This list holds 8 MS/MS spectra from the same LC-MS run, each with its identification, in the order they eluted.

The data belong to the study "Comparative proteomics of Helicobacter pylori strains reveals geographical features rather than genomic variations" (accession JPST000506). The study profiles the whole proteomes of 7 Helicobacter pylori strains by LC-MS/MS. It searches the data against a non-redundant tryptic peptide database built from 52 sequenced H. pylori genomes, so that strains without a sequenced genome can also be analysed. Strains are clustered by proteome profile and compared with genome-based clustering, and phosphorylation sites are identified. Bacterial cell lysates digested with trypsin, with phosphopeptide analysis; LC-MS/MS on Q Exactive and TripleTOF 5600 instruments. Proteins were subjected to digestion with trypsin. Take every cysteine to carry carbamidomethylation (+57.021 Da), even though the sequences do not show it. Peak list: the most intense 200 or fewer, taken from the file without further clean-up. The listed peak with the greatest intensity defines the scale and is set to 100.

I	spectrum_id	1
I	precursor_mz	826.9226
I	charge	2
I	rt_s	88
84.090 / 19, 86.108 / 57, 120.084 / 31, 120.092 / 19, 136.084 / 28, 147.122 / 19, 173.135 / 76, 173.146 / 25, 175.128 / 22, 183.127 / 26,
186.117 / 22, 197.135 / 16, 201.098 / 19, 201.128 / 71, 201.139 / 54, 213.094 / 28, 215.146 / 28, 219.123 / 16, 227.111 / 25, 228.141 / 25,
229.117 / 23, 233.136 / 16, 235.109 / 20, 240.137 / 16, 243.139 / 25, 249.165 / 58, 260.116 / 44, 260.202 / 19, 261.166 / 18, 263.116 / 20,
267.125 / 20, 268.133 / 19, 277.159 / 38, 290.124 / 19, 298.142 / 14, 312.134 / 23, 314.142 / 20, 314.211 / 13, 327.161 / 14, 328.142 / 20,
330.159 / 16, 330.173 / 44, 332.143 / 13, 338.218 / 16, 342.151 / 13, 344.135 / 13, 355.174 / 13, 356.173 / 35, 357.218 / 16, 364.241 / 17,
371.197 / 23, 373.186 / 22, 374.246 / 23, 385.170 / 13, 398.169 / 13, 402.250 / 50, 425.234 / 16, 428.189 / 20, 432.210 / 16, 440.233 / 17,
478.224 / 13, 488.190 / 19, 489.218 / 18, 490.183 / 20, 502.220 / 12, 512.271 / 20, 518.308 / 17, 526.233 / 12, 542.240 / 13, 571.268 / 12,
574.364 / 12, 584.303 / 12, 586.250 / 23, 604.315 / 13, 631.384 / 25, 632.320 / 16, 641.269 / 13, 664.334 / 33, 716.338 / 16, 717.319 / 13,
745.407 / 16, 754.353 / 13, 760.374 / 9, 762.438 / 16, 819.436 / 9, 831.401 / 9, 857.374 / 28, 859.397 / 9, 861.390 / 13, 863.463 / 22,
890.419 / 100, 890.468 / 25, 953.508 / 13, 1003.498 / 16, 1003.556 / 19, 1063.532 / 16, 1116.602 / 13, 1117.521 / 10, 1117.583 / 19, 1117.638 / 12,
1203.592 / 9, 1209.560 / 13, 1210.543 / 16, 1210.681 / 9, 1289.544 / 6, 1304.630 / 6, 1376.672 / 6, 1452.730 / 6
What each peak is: a2 (173.135) | b2 (201.128) | b3 (330.173) | imm F (120.084) | y6 (631.384) | y3 (374.246) | y8 (863.463) | y2 (260.202) | b4-H2O (425.234) | y3-NH3 (357.218) | y10 (1063.532) | y7-NH3 (745.407) | y7 (762.438) | y5 (574.364) | y11 (1210.681) | b13-NH3 (1376.672) | y13 (1452.730)
Ranking:
1. SLELFAETMGSLNLK, probability 99%
Modifications: none
Bonds covered: 10 of 14
Precursor neutral mass: 1651.831 Da

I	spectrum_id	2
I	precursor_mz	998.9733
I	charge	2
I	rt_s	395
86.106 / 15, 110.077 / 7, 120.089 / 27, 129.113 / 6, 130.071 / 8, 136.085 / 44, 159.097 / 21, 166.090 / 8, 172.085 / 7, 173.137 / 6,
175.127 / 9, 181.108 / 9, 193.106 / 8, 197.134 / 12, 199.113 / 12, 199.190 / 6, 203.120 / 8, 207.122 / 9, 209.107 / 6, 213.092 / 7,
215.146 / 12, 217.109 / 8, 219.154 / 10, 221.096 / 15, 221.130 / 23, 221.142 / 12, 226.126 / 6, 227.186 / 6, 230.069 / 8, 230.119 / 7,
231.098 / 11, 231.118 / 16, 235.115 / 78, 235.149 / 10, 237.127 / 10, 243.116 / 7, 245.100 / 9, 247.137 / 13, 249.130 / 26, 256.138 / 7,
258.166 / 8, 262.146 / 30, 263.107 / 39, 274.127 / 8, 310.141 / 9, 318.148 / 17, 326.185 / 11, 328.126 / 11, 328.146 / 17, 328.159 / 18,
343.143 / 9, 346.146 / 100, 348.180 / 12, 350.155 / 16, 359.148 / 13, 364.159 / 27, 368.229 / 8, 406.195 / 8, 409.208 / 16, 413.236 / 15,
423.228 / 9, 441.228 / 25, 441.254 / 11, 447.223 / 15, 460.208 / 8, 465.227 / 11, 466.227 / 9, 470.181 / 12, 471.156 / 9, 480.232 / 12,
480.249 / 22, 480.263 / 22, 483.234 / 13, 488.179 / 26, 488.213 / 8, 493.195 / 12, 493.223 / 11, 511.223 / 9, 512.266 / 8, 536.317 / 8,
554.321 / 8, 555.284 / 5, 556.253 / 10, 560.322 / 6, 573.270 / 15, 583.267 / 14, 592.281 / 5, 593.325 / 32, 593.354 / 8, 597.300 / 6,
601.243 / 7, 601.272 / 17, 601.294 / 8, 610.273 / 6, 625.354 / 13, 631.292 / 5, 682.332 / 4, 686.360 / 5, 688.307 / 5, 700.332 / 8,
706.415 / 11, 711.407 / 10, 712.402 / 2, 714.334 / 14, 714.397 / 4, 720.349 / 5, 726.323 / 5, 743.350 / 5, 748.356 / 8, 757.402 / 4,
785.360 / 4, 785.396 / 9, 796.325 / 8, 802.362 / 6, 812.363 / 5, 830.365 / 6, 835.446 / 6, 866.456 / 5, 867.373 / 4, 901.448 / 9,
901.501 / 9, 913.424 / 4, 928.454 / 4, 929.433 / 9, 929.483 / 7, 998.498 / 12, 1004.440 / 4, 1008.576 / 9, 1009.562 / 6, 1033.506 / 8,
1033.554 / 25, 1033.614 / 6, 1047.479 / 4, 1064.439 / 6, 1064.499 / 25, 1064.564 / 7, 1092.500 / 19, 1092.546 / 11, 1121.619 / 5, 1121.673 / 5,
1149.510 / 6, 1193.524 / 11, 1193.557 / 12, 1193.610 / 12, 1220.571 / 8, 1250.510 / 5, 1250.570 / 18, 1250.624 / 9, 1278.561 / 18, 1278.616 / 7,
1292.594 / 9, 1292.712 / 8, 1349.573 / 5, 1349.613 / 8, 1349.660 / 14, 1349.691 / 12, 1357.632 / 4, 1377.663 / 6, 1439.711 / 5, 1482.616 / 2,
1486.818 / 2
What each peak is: b8 (1092.500) | b9 (1278.561) | a10 (1349.660) | b3 (483.234) | b7++ (465.227) | y2 (237.127) | a7 (901.448) | b7 (929.433) | y1 (166.090) | imm R (129.113) | b10 (1377.663) | b6 (830.365) | b9-NH3++ (631.292) | b5-NH3 (726.323) | b5 (743.350) | b6-H2O (812.363)
Ranking:
1. YYRPYSVYWVYGYAF, probability 90%
Modifications: none
Bonds covered: 9 of 14
Precursor neutral mass: 1995.932 Da

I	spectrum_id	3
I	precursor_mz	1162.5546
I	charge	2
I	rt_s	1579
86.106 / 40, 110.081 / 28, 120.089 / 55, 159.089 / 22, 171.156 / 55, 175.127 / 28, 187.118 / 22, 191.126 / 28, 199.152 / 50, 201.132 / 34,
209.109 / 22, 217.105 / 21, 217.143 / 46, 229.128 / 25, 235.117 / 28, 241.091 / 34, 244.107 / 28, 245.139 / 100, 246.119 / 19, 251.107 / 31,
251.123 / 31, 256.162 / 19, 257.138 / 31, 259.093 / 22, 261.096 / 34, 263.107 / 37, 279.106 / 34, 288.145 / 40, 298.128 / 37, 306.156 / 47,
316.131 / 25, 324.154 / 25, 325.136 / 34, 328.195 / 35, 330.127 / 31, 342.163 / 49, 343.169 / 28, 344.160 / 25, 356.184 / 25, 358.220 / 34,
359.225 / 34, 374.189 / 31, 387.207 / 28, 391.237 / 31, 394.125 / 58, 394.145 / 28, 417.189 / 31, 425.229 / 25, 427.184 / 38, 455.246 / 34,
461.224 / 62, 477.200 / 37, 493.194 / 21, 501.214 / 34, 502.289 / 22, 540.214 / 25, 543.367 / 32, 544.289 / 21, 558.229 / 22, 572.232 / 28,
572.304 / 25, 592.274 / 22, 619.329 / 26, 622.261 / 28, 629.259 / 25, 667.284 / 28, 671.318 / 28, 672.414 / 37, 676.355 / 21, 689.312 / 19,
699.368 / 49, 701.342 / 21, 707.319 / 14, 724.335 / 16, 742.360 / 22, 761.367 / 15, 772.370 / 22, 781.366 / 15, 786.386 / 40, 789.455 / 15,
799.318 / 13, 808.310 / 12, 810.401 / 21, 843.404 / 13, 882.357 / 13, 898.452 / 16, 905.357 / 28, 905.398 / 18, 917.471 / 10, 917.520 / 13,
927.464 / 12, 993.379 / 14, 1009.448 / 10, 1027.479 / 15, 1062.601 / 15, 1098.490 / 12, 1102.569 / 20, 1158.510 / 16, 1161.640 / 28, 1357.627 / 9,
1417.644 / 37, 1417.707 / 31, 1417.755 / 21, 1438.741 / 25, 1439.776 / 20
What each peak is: b3 (306.156) | b3-H2O (288.145) | y3 (391.237) | y14 (1417.707) | b4-H2O (387.207) | y5 (619.329) | y4-H2O (502.289) | y6 (676.355) | y11 (1102.569) | y7 (789.455) | y9 (917.520)
Ranking:
1. AFSVEEMIPSMGQGALGVEMLK, probability 90%
Modifications: none
Bonds covered: 8 of 21
Precursor neutral mass: 2323.095 Da

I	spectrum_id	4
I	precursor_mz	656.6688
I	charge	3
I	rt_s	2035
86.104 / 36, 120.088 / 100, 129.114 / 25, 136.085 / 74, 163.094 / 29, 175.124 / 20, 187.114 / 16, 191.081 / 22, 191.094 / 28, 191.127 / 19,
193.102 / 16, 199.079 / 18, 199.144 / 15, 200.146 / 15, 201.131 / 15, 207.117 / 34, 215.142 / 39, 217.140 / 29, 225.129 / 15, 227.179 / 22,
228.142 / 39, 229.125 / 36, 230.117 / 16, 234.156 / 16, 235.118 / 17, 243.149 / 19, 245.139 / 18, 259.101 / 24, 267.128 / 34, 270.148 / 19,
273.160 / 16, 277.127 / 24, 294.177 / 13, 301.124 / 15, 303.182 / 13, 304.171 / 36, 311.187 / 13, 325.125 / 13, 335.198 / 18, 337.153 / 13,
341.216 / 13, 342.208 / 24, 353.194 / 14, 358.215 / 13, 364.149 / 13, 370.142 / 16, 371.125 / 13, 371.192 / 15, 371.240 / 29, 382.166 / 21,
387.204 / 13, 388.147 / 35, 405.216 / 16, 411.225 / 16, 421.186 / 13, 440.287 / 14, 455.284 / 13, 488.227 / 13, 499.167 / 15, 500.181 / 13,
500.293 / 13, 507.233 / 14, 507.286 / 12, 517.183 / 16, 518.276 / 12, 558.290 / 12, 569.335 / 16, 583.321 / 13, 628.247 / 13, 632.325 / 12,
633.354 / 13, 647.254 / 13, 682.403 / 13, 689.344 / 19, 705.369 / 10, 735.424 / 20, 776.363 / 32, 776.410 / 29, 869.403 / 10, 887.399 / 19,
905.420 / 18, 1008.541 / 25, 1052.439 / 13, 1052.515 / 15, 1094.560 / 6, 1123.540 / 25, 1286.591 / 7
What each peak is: b3 (228.142) | y7 (776.363) | y3-H2O (371.240) | y10 (1123.540) | y6 (689.344) | y8-H2O (887.399) | y8 (905.420) | b6 (569.335) | y9 (1052.515) | b7 (682.403) | y5 (632.325) | y4 (518.276) | y11 (1286.591)
Ranking:
1. GAVVELLYAFESGNEEIK, probability 90%
Modifications: none
Bonds covered: 10 of 17
Precursor neutral mass: 1966.985 Da

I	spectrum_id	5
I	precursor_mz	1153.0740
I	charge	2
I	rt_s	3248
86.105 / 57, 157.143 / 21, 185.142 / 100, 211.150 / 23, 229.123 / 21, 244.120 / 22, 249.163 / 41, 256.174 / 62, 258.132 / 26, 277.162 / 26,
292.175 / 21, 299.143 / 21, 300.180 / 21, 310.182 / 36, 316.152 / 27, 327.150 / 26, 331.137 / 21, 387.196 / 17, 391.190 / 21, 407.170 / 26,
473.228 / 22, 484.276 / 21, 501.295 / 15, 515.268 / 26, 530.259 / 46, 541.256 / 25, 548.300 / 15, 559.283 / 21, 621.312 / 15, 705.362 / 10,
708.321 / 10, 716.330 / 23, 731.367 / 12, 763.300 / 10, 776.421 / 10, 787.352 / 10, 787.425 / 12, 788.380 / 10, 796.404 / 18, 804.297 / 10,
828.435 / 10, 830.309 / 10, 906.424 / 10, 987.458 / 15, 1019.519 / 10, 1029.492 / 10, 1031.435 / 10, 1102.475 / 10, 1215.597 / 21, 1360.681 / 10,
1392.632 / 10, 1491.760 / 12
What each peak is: b3 (256.174) | y4 (530.259) | y2 (310.182) | internal LDS (316.152) | internal WGY (407.170) | y5 (716.330) | y3 (473.228) | y10 (1215.597) | b5 (484.276) | b9-H2O (796.404) | y8 (987.458) | y13-NH3++ (787.425) | y12 (1491.760) | y6 (787.352) | y9 (1102.475) | y11-H2O (1360.681)
Ranking:
1. ALALDSGSVLYLDSLAWGYYK, probability 99%
Modifications: none
Bonds covered: 11 of 20
Precursor neutral mass: 2304.133 Da

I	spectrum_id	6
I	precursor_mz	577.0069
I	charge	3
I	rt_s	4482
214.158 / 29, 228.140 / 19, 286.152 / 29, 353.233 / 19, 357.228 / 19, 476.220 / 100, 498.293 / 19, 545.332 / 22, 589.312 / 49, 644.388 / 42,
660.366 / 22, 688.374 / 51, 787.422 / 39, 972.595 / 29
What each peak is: b4 (476.220) | b6 (688.374) | b5 (589.312) | y6 (644.388) | b7 (787.422) | b5-H2O++ (286.152) | y5 (545.332)
Ranking:
1. GRFDIVVANIVADVIK, probability 90%
Modifications: none
Bonds covered: 6 of 15
Precursor neutral mass: 1727.999 Da

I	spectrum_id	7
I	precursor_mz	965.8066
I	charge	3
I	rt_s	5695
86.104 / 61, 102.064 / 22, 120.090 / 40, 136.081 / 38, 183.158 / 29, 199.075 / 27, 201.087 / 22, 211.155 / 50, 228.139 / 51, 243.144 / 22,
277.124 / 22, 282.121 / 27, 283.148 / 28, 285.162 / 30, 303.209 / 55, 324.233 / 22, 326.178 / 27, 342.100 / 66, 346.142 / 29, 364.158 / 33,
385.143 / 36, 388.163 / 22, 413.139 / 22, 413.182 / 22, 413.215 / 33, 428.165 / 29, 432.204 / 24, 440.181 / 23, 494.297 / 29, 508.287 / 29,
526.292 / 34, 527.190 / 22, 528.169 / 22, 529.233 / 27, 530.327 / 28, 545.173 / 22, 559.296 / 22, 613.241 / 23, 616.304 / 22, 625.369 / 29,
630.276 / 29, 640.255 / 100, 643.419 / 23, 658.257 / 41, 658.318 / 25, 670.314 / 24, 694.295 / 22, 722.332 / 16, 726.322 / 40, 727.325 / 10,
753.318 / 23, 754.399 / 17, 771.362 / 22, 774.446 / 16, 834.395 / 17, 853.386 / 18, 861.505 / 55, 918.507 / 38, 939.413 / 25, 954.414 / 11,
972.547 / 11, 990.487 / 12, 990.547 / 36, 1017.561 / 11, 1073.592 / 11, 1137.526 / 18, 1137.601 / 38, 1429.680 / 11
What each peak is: b6-H2O (640.255) | b3-H2O (342.100) | y8 (861.505) | y3 (303.209) | b6 (658.257) | y10 (1137.601) | y9 (990.547) | internal NLG (285.162) | a6 (630.276) | y5 (530.327) | b9-H2O (939.413) | internal EYF (440.181) | y6 (643.419) | b7-H2O (753.318) | b5-H2O (527.190) | b5 (545.173) | b7 (771.362) | internal PLL (324.233) | b4-H2O (413.139) | b5-NH3 (528.169) | b8-NH3 (853.386) | y7 (774.446) | y9-H2O (972.547) | y12 (1429.680)
Ranking:
1. EDDANLLVSDPLLAEYFESMLNLGVK, probability 90%
Modifications: none
Bonds covered: 11 of 25
Precursor neutral mass: 2894.398 Da

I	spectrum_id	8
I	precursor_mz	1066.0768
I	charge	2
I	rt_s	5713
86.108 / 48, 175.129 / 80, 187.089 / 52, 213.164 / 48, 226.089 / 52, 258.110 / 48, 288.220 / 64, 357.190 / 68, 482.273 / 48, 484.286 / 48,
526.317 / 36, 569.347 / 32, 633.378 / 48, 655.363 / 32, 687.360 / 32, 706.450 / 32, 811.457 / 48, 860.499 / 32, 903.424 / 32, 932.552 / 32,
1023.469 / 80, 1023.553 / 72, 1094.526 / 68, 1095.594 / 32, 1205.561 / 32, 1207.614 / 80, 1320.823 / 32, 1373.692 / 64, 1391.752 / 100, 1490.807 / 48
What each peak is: y13 (1391.752) | y11 (1207.614) | y9 (1023.553) | y10 (1094.526) | y13-H2O (1373.692) | b8 (811.457) | y14 (1490.807) | y13-H2O++ (687.360)
Ranking:
1. GEVLEIVALIAYLNSLGNSR, probability 90%
Modifications: none
Bonds covered: 6 of 19
Precursor neutral mass: 2130.139 Da